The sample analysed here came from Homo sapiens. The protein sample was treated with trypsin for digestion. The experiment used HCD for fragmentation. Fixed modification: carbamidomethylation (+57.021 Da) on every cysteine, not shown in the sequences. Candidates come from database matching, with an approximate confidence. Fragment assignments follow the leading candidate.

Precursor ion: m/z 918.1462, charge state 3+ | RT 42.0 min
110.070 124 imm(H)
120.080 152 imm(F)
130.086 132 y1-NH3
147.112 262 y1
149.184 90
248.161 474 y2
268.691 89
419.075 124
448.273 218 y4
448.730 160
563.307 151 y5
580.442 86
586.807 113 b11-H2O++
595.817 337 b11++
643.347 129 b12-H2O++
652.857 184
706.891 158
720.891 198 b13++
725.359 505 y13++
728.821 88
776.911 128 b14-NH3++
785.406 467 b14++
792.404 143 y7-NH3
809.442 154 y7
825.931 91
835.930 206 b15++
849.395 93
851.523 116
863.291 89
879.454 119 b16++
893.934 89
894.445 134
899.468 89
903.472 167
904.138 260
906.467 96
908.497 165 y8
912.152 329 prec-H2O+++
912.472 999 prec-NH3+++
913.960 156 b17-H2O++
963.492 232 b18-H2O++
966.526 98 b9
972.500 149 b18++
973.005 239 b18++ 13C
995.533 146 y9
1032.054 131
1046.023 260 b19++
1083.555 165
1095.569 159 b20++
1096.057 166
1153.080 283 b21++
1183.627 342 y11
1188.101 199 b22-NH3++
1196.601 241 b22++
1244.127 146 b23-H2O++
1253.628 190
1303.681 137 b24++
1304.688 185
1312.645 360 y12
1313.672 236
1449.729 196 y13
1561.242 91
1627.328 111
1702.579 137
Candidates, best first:
* (ac)-VTGPRLVSNHSLHETSSVFVDSLTK, secure, 99%
Modifications: acetylation on the N-terminus
Molecular formula: C120H194N34O40
Theoretical neutral mass: 2751.4192 Da
Share of listed intensity explained: 71%
Protein: Filamin-A (FLNA, P21333)
Measured neutral mass: 2751.417 Da